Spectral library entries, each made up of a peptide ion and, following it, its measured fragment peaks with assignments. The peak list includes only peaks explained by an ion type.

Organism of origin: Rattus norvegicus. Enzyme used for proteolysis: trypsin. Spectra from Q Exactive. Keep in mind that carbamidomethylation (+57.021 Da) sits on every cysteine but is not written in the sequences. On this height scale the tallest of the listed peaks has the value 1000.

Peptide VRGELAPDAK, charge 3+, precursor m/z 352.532
m_z=442.24; rel=1000; label=b4
m_z=218.15; rel=766; label=y2
m_z=555.32; rel=691; label=b5
m_z=129.10; rel=627; label=y1-H2O
m_z=430.23; rel=604; label=y4
m_z=213.09; rel=380; label=int. PD
m_z=527.33; rel=328; label=a5
m_z=147.11; rel=279; label=y1
m_z=414.25; rel=278; label=a4
m_z=333.18; rel=264; label=y3
m_z=284.13; rel=187; label=int. APD
m_z=130.09; rel=164; label=y1-NH3
m_z=598.37; rel=139; label=a6
m_z=239.15; rel=134; label=b2-NH3
m_z=200.14; rel=112; label=y2-H2O
m_z=626.37; rel=90; label=b6
m_z=215.62; rel=82; label=y4++
m_z=315.17; rel=71; label=y3-H2O
m_z=412.22; rel=66; label=y4-H2O
m_z=256.18; rel=58; label=b2
m_z=501.27; rel=58; label=y5
Confidence: 0.99

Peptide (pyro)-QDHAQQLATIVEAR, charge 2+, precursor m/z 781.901
m_z=364.13; rel=1000; label=b3
m_z=563.22; rel=469; label=b5
m_z=435.16; rel=469; label=b4
m_z=759.44; rel=446; label=y7
m_z=872.52; rel=428; label=y8
m_z=246.16; rel=374; label=y2
m_z=1000.57; rel=357; label=y9
m_z=691.27; rel=355; label=b6
m_z=175.12; rel=341; label=y1
m_z=1128.63; rel=304; label=y10
m_z=336.13; rel=299; label=a3
m_z=688.41; rel=259; label=y6
m_z=407.17; rel=213; label=a4
m_z=1199.65; rel=204; label=y11
m_z=804.36; rel=174; label=b7
m_z=474.27; rel=148; label=y4
m_z=773.39; rel=112; label=parent-NH3++
m_z=587.35; rel=111; label=y5
m_z=983.55; rel=94; label=y9-NH3
Confidence: 0.99

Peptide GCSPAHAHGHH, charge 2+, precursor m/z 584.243
m_z=156.08; rel=1000; label=y1
m_z=863.39; rel=220; label=y8
m_z=558.25; rel=219; label=y5
m_z=218.06; rel=179; label=b2
m_z=350.16; rel=141; label=y3
m_z=695.31; rel=141; label=y6
m_z=1012.41; rel=125; label=b10
m_z=950.44; rel=117; label=y9
m_z=487.21; rel=71; label=y4
m_z=681.28; rel=69; label=b7
m_z=190.07; rel=69; label=a2
m_z=209.11; rel=58; label=int. AH
m_z=875.36; rel=56; label=b9
m_z=275.12; rel=52; label=y2-H2O
m_z=818.33; rel=47; label=b8
m_z=195.09; rel=46; label=int. HG
m_z=305.09; rel=44; label=b3
m_z=610.24; rel=38; label=b6
m_z=293.14; rel=35; label=y2
m_z=256.13; rel=32; label=int. SPA
m_z=185.09; rel=28; label=int. SP
Confidence: 0.99